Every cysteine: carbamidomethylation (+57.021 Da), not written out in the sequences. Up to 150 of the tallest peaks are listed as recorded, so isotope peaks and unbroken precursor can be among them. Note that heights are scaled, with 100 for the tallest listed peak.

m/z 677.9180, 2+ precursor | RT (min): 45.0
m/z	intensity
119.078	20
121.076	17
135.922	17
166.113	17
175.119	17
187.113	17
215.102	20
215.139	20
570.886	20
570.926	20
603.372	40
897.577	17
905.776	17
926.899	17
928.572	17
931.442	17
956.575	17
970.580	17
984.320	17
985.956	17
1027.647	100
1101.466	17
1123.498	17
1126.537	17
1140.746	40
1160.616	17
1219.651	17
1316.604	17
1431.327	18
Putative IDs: {"DVLPTLLTLLTR": "90%"}
PTMs: none
Calculated mass: 1353.8232 Da
Mass error: -1.3 ppm
Explained intensity: 34%
Backbone bonds with an ion: 4 of 11
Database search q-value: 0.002
Precursor neutral mass: 1353.821 Da
Order not fixed by the main ion series: D1-V2, P4-L7, T8-T11
Interpreted peaks:
175.119	y1
215.102	b2
603.372	y5
1027.647	y9
1140.746	y10

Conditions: Sample conditions: organism: Schwanniomyces etchellsii; strain: CECT 11406; material: yeast cells. Digestion of the proteins employed trypsin. These spectra were measured on TripleTOF 6600+.